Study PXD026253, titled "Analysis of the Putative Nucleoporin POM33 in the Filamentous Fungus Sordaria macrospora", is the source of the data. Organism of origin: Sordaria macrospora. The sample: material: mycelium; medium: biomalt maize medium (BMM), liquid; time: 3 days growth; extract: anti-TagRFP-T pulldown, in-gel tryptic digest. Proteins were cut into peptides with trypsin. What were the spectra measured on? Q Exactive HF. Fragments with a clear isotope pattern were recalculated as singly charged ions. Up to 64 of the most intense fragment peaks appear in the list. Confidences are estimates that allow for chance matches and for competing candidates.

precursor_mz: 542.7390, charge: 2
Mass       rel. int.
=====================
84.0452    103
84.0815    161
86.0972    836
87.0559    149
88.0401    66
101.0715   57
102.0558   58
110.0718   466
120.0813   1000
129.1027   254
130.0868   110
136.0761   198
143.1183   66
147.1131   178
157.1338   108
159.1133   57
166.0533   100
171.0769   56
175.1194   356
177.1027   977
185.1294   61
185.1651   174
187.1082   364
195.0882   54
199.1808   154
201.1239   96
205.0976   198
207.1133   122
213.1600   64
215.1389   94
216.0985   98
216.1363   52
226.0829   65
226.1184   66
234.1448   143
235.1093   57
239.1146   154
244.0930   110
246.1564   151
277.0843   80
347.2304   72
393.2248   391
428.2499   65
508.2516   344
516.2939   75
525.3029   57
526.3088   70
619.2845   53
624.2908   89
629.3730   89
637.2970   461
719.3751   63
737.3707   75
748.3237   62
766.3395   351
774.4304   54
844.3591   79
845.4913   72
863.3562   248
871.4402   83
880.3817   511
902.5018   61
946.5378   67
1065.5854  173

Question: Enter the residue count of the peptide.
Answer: A total of 9 residues.

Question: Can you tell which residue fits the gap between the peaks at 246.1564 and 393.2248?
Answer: The two peaks differ by 147.0684; this matches phenylalanine (F), residue mass 147.0684.

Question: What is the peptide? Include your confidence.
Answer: GFNEEDFAR
Estimated confidence: secure, 99%

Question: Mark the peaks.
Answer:
- E-H2O immonium, 84.0452
- N immonium, 87.0559
- D immonium, 88.0401
- E immonium, 102.0558
- F immonium, 120.0813
- y1, 175.1194
- a2, 177.1027
- b2, 205.0976
- internal NE-CO, 216.0985
- internal NE-H2O, 226.0829
- internal NE, 244.0930
- y2, 246.1564
- y3, 393.2248
- y4, 508.2516
- y5-H2O, 619.2845
- y5, 637.2970
- y6-H2O, 748.3237
- y6, 766.3395
- y7-NH3, 863.3562
- y7, 880.3817

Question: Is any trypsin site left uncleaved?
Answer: Zero.

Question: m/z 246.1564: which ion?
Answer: The peak at m/z 246.1564 is assigned to y2, which represents the last 2 residues (AR), charge 1+.

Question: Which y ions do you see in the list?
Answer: y1, y2, y3, y4, y5, y6 and y7.

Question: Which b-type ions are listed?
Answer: b2.